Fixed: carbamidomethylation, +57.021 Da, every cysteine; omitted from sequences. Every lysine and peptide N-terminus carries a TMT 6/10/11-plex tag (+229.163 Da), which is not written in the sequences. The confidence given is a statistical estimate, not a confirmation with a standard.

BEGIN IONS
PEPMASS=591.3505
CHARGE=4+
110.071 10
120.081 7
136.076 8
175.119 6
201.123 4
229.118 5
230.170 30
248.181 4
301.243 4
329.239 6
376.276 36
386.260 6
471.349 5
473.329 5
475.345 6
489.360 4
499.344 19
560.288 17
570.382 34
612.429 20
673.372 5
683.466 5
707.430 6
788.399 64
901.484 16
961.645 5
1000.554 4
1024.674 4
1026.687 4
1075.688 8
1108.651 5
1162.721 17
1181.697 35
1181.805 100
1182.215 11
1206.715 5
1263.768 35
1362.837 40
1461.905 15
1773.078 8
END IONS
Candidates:
1. SGGELDIVVTSNKEVK (confidence 0.99)
Mods: only the fixed ones
Calculated mass: 2361.3724 Da
Protein: Protein PRRC1 (PRRC1, Q96M27)
Residues: 254-269
Species: Homo sapiens
Neutral mass: 2361.373 Da
Order taken from the database: S1-E4, K13-E14
Peak identities:
- int(VT), 201.123
- int(LD), 229.118
- cleaved tag, 230.170
- y1, 376.276
- y2, 475.345
- b4, 560.288
- b5, 673.372
- b6, 788.399
- b7, 901.484
- y4, 961.645
- b8, 1000.554
- y5, 1075.688
- y6, 1162.721
- precursor 2+, 1181.697
- y7, 1263.768
- y8, 1362.837
- y9, 1461.905

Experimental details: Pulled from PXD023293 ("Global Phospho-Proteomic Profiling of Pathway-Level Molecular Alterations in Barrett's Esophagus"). The sample was prepared from Homo sapiens. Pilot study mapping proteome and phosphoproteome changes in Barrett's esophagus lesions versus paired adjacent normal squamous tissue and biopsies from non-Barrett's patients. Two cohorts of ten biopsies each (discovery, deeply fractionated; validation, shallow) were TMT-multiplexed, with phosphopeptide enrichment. The enzyme used for digestion was trypsin. Data acquired on Q Exactive HF-X. Peaks come from MaxQuant's processed lists, in which most multiply charged fragments are given as 1+.